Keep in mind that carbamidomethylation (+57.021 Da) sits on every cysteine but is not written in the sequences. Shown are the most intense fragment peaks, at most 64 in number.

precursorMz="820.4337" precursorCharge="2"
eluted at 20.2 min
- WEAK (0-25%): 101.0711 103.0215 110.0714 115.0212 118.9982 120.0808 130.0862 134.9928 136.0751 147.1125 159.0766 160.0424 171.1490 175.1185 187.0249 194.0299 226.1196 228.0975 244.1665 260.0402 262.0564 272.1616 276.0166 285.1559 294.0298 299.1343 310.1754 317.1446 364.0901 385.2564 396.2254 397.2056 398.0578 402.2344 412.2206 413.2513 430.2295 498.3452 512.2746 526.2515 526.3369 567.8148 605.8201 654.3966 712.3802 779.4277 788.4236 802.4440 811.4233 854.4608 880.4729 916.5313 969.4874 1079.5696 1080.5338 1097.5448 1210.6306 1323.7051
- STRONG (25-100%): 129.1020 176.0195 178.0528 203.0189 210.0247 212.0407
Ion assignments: 101.0711 (imm Q), 129.1020 (y1-18), 130.0862 (y1-17), 136.0751 (imm Y), 147.1125 (y1), 159.0766 (b2), 228.0975 (b3-18), 272.1616 (int SAL), 299.1343 (b4-18), 310.1754 (y2), 317.1446 (b4), 397.2056 (y3), 402.2344 (a5), 412.2206 (b5-18), 430.2295 (b5), 526.2515 (y4), 605.8201 (y10^2+), 811.4233 (p-18^2+), 854.4608 (y7), 969.4874 (y8), 1097.5448 (y9), 1210.6306 (y10), 1323.7051 (y11)
Candidates, best first:
* ASSALIQDSLKESYK, confident
Mods: none | Formula: C71H118N18O26 | Monoisotopic mass: 1638.8465 Da | Error: +3.9 ppm | Cleavages seen: 10 of 14 | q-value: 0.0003 | Protein match: Cytoplasmic dynein 2 heavy chain 1 (Dync2h1, Q45VK7) | Protein's organism: Mus musculus | Precursor neutral mass: 1638.853 Da | Residues the ladder does not order: A1-S2, S3-A4, S9-K11

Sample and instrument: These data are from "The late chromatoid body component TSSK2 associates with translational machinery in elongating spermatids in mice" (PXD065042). The analysed material came from Mus musculus. Conditions of this sample: strain: C57BL/6; material: testis lysate; treatment: anti-TSSK2 immunoprecipitation; extract: co-immunoprecipitation on Protein G beads. Enzymatic digestion was performed using trypsin. The spectra come from Q Exactive HF, and fragmentation was by HCD.